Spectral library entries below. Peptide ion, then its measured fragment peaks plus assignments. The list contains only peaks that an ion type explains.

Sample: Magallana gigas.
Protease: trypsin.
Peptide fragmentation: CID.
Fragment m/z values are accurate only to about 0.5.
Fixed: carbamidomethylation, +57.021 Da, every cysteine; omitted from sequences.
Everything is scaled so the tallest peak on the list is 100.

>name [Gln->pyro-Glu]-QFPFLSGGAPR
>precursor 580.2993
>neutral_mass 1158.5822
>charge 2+
idx  MZ  Rel. Int.  annotation
1  272.30  30  y2
2  343.29  9  y3
3  400.28  10  y4
4  451.35  100  y9(2+)
5  457.30  46  y5
6  503.19  26  b4
7  504.32  6  b4+i
8  544.33  85  y6
9  545.30  20  y6+i
10  571.12  83  precursor-18(2+)
11  616.38  57  b5
12  657.37  21  y7
13  685.44  13  b6-18
14  703.31  43  b6
15  742.35  8  b7-18
16  817.46  15  b8
17  888.45  33  b9
18  889.46  5  b9+i
$$$$
ID confidence: 0.99

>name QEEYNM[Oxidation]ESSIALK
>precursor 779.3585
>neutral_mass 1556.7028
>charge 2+
idx  MZ  Rel. Int.  annotation
1  331.32  6  y3
2  444.34  2  y4
3  531.36  2  y5
4  586.46  4  y10(2+)
5  618.43  5  y6
6  619.43  2  y6+i
7  647.26  1  b5-17
8  650.87  2  y11(2+)
9  747.49  8  y7
10  748.45  3  y7+i
11  770.62  100  precursor-18(2+)
12  794.32  3  b6-17
13  795.32  2  b6-17+i
14  894.49  3  y8
15  895.47  2  y8+i
16  923.36  2  b7-17
17  1008.52  8  y9
18  1171.62  2  y10
19  1172.55  2  y10+i
20  1227.53  1  b10
21  1281.40  2  b11-17
22  1282.52  2  b11-17+i
23  1300.61  3  y11
24  1301.61  2  y11+i
$$$$
ID confidence: 0.99

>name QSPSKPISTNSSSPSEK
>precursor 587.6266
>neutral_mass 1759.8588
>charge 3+
idx  MZ  Rel. Int.  annotation
1  198.04  5  b2-18
2  418.35  2  y8(2+)
3  516.07  16  y15(3+)
4  547.17  10  y5
5  564.25  22  b11(2+)
6  581.61  15  precursor-18(3+)
7  617.40  10  y12(2+)
8  634.28  11  y6
9  721.39  14  y7 or b7-17
10  725.04  3  y14(2+)
11  773.58  100  y15(2+)
12  835.35  7  y8
13  936.54  2  y9
14  1023.41  5  y10
$$$$
ID confidence: 0.99

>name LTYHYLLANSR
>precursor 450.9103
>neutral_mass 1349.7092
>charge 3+
idx  MZ  Rel. Int.  annotation
1  175.17  7  y1
2  187.19  6  a2
3  215.26  11  b2
4  280.78  9  y5(2+)
5  376.35  24  y3
6  387.46  17  b6-18(2+)
7  396.45  18  b6(2+)
8  418.88  6  y7(2+)
9  443.77  19  b7-18(2+)
10  447.31  7  y4
11  488.52  13  b8(2+)
12  560.37  39  y5
13  561.43  6  y5+i
14  568.97  100  y9(2+)
15  619.53  45  y10(2+)
16  673.43  7  y6
17  791.48  18  b6
18  792.46  5  b6+i
19  904.56  4  b7
$$$$
ID confidence: 0.99